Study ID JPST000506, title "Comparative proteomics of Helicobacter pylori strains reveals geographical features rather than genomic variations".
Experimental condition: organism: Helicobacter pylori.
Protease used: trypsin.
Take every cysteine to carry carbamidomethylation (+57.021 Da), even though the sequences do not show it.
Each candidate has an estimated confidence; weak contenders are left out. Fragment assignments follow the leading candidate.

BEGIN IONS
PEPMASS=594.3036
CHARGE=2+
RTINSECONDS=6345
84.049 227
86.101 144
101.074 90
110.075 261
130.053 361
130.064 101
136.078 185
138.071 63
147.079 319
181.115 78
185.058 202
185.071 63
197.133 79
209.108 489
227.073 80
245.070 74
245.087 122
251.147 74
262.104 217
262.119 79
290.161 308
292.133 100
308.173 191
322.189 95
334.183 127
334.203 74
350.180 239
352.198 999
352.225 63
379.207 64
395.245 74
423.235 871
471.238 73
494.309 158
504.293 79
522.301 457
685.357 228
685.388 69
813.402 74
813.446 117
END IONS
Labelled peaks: y1+ (147.08), y2+ (262.10), b3+ (352.20), b4+ (423.24), b5+ (522.30), b6+ (685.36), b3-H2O+ (334.18), b5-H2O+ (504.29), a5+ (494.31), internal HAV (308.17), internal LHA (322.19), internal HAVY (471.24), imm Y (136.08)
Putative IDs:
- TLHAVYQLDQ: very strong
Molecular formula: C53H82N14O17
Calculated monoisotopic mass: 1186.5982 Da
Mass error: -4.7 ppm
Share of listed intensity explained: 51%
Protein: Aspartokinase (lysC, O25827)
Position in protein: 396-405
Order not fixed by the main ion series: T1-H3, Q7-L8